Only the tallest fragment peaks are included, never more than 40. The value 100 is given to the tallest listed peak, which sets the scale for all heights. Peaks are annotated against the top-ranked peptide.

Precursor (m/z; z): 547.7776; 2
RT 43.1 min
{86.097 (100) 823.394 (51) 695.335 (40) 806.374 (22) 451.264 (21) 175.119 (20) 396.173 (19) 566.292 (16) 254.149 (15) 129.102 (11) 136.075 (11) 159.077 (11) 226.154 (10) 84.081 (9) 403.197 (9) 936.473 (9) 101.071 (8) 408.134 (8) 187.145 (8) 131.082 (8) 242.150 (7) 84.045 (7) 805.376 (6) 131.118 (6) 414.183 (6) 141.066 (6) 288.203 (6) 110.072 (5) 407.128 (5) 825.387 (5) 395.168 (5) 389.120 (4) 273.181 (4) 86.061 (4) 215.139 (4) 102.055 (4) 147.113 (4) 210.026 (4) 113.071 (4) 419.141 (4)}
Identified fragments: 175.119 = y1 +R, 288.203 = y2 +L, 451.264 = y3 +Y, 566.292 = y4 +D, 695.335 = y5 +E, 823.394 = y6 +Q, 936.473 = y7 +I, 159.077 = b2 +GT, 805.376 = y6-H2O, 806.374 = y6-NH3, 403.197 = y6-H2O 2+, 141.066 = b2-H2O, 254.149 = b3-H2O, 131.082 = a2, 187.145 = internal TI-CO, 215.139 = internal TI, 242.150 = internal IQ, 84.045 = E-H2O immonium, 86.097 = L/I immonium, 101.071 = Q immonium, 102.055 = E immonium, 136.075 = Y immonium
Possible sequences:
1. GTIQEDYLR (very strong)
Modified residues: none; Molecular formula: C47H75N13O17; Calculated mass: 1093.5404 Da; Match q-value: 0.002; Observed mass: 1093.541 Da; Specificity: one end was not made by the enzyme; Residues the ladder does not order: G1-T2

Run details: The sample analysed here came from Homo sapiens. Recorded for this sample: strain: Saos-2; material: cells; genotype: adenoviral overexpression of DNp73beta; extract: co-immunoprecipitate. The peptides result from digestion with trypsin. How were the spectra acquired? On Q Exactive HF, using HCD.